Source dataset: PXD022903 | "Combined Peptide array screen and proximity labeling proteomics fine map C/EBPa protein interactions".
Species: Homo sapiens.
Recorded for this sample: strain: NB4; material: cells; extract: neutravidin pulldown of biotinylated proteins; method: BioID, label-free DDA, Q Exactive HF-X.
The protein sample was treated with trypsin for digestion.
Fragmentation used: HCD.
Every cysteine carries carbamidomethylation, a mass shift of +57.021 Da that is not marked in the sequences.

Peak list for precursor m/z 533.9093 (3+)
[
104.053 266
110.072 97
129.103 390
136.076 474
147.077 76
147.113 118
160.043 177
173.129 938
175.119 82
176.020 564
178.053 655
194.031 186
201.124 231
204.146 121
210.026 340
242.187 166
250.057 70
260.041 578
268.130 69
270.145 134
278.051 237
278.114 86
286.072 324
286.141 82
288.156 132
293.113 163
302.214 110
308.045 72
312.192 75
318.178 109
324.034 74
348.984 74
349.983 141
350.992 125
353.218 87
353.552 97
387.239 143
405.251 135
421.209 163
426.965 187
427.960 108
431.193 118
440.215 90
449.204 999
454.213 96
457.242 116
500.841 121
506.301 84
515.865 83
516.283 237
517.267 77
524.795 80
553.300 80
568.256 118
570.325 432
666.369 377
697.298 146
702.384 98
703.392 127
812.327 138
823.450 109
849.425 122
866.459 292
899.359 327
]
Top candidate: KAEQLMSDENCFK, probable, 90%
PTMs: only the fixed ones
Theoretical neutral mass: 1598.7069 Da
Backbone bonds with an ion: 8 of 12
Protein match: Paired amphipathic helix protein Sin3a (SIN3A, Q96ST3)
Residues: 1053-1065
Protein's organism: Homo sapiens
Residues whose order the peaks leave open: K1-Q4, C11-F12
Assigned peaks: 147.113 = y1 +K, 454.213 = y3 +CF, 568.256 = y4 +N, 697.298 = y5 +E, 812.327 = y6 +D, 899.359 = y7 +S, 457.242 = b4, 570.325 = b5 +L, 129.103 = y1-H2O, 440.215 = b4-NH3, 553.300 = b5-NH3, 104.053 = immonium M